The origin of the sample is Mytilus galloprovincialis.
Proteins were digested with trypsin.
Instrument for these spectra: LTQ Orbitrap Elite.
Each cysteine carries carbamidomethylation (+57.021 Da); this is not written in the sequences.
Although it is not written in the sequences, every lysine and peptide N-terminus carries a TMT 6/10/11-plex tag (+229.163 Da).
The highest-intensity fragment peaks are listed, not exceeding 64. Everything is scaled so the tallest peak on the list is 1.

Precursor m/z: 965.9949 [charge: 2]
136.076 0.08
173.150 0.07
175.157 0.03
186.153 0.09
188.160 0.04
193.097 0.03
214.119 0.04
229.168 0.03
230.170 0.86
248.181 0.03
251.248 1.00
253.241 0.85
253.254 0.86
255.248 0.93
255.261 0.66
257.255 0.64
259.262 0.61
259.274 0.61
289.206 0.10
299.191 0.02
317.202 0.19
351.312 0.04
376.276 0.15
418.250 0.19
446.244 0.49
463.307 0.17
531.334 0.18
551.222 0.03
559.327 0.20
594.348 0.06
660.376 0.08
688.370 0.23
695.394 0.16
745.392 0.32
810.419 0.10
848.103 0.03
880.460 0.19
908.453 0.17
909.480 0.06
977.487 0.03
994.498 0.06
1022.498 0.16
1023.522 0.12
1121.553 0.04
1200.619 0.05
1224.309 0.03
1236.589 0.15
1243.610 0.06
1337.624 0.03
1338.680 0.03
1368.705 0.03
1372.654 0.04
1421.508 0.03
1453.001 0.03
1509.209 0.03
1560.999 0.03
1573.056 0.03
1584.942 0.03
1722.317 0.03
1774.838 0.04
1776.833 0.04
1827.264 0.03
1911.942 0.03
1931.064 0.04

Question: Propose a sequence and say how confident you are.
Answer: SELEGYNVDTMSK
Confidence: confident, 99%

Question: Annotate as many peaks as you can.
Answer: 136.08 = imm. Y; 230.17 = whole tag; 289.21 = a1; 317.20 = b1; 376.28 = y1; 418.25 = a2; 446.24 = b2; 463.31 = y2; 531.33 = a3; 559.33 = b3; 594.35 = y3; 660.38 = a4; 688.37 = b4; 695.39 = y4; 745.39 = b5; 810.42 = y5; 880.46 = a6; 908.45 = b6; 909.48 = y6; 994.50 = a7; 1022.50 = b7; 1023.52 = y7; 1121.55 = b8; 1236.59 = b9; 1243.61 = y9; 1337.62 = b10; 1372.65 = y10